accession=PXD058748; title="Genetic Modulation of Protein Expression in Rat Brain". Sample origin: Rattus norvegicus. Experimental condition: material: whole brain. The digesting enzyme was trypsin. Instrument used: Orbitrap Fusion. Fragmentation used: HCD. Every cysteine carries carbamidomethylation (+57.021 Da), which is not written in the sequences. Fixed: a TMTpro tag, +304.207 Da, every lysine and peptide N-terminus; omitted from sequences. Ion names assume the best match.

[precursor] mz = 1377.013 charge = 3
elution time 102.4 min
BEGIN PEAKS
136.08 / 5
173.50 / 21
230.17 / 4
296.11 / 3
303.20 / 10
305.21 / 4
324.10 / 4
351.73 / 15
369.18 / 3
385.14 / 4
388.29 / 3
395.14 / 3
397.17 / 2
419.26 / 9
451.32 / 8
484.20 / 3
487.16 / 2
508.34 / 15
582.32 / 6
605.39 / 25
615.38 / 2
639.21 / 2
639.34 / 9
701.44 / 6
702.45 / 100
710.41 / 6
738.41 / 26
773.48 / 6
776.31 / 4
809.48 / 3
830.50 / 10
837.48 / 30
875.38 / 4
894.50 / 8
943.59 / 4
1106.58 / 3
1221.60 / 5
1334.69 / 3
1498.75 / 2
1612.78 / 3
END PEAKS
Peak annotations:
Imm-Y	136.08
internal YC-CO	296.11
y(3)²⁺	303.20
intact tag	305.21
internal YC	324.10
y(4)²⁺	351.73
internal VGPD	369.18
internal GPDD	385.14
internal CYA	395.14
b(1)	419.26
y(1)	451.32
internal YCY	487.16
y(2)	508.34
b(2)	582.32
y(3)	605.39
b(3)	639.34
y(4)	702.45
a(4)	710.41
b(4)	738.41
y(5)	773.48
a(5)	809.48
y(6)	830.50
b(5)	837.48
b(6)	894.50
y(7)	943.59
b(8)	1106.58
b(9)	1221.60
b(10)	1334.69
b(12)	1612.78
Interpretation: NYGVVGPDDLYDVYCYAEDLNGELFLGAPPGK (confidence 99%)
Mods: only the fixed ones | Theoretical neutral mass: 4128.0323 Da | Matched intensity: 86% | Protein: Brevican core protein (Bcan, P55068) | Order not fixed by the main ion series: P7-D8, Y11-D12, V13-F25